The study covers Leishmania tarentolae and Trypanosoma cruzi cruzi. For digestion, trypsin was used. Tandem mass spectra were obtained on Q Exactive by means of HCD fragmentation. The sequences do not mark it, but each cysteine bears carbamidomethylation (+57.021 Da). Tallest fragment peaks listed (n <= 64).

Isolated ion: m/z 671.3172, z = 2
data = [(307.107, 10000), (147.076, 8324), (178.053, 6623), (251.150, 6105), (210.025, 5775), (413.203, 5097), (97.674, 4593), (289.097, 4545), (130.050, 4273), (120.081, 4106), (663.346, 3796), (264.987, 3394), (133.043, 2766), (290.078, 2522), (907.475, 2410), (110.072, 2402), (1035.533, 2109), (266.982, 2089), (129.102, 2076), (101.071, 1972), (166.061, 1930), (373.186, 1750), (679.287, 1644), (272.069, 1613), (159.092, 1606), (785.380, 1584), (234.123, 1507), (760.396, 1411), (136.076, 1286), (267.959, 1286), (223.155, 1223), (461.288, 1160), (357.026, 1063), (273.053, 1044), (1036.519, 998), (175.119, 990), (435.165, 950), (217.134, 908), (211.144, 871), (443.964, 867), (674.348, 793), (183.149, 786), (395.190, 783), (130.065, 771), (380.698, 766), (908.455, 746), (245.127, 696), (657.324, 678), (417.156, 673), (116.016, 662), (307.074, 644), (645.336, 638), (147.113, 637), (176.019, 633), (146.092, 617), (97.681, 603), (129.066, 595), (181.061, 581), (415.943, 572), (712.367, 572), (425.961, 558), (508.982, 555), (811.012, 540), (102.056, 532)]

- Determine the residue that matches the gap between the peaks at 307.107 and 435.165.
  Measured gap 128.058 versus residue mass 128.059: a match to glutamine (Q).

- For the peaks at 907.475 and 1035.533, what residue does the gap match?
  The spacing comes out at 128.058. That corresponds to glutamine (Q), residue mass 128.059.

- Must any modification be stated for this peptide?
  No.

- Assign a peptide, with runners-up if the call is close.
  LHPISDPFQCQ
Confidence: near certain, 99%
Alternatives: none in contention

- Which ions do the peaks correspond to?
  147.076	y1
307.107	y2
435.165	y3
679.287	y5
251.150	b2
461.288	b4
663.346	b6
760.396	b7
907.475	b8
1035.533	b9
129.066	y1-H2O
130.050	y1-NH3
289.097	y2-H2O
290.078	y2-NH3
417.156	y3-H2O
645.336	b6-H2O
223.155	a2
183.149	PI-CO internal
211.144	PI internal
217.134	PF-CO internal
245.127	PF internal
373.186	PFQ internal
413.203	PISD internal
657.324	PISDPF internal
101.071	imm(Q)
110.072	imm(H)
120.081	imm(F)
133.043	imm(C(cam))

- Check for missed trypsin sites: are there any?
  No missed sites.

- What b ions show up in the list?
  b2, b4, b6, b7, b8 and b9.

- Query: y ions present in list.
  y1, y2, y3 and y5.

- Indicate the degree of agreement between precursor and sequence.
  m/z calculated: 671.3164. Resulting error: +1.1 ppm.